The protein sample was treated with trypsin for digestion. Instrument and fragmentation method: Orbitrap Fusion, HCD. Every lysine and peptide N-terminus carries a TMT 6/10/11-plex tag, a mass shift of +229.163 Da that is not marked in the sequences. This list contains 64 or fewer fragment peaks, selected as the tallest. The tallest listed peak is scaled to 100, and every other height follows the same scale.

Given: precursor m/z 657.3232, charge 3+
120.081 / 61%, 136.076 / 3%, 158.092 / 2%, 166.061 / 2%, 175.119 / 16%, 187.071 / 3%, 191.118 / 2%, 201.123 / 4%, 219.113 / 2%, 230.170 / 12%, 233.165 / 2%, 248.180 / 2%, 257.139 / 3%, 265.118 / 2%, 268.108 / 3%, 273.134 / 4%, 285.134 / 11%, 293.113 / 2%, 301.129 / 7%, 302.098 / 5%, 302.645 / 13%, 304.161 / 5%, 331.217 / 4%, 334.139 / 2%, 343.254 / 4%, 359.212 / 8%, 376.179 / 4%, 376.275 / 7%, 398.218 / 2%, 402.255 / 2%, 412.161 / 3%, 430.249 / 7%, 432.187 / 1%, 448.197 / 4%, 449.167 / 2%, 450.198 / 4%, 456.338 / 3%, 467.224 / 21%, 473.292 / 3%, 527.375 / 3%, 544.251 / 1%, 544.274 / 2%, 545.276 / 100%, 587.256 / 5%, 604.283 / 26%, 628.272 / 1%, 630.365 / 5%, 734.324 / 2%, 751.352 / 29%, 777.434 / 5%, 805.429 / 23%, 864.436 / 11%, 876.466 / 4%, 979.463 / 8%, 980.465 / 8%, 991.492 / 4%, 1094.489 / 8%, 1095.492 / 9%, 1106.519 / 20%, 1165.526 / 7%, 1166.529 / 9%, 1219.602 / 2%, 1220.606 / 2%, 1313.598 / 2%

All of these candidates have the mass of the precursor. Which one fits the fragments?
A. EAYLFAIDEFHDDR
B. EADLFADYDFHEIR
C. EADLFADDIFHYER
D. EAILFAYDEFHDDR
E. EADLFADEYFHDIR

Choose C, EADLFADDIFHYER. Matched b and y ions by option: 3 for A, 10 for B, 19 for C, 3 for D and 10 for E.

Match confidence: very strong, 99%
Identified fragments: [(175.119, "y1"), (304.161, "y2"), (467.224, "y3"), (604.283, "y4"), (302.645, "y4^2+"), (751.352, "y5"), (376.179, "y5^2+"), (864.436, "y6"), (979.463, "y7"), (1094.489, "y8"), (1165.526, "y9"), (359.212, "b1"), (430.249, "b2"), (545.276, "b3"), (805.429, "b5"), (876.466, "b6"), (991.492, "b7"), (1106.519, "b8"), (1219.602, "b9"), (158.092, "y1-NH3"), (450.198, "y3-NH3"), (587.256, "y4-NH3"), (734.324, "y5-NH3"), (331.217, "a1"), (402.255, "a2"), (777.434, "a5"), (187.071, "int(AD)"), (191.118, "int(FA-CO)"), (219.113, "int(FA)"), (257.139, "int(FH-CO)"), (265.118, "int(YE-CO)"), (273.134, "int(HY-CO)"), (285.134, "int(FH)"), (293.113, "int(YE)"), (301.129, "int(HY)"), (302.098, "int(ADD)"), (334.139, "int(FAD)"), (398.218, "int(IFH)"), (448.197, "int(FHY)"), (449.167, "int(FADD)"), (120.081, "imm. F"), (136.076, "imm. Y"), (230.170, "whole tag"), (980.465, "y7 13C"), (1095.492, "y8 13C"), (1166.529, "y9 13C"), (1220.606, "b9 13C")]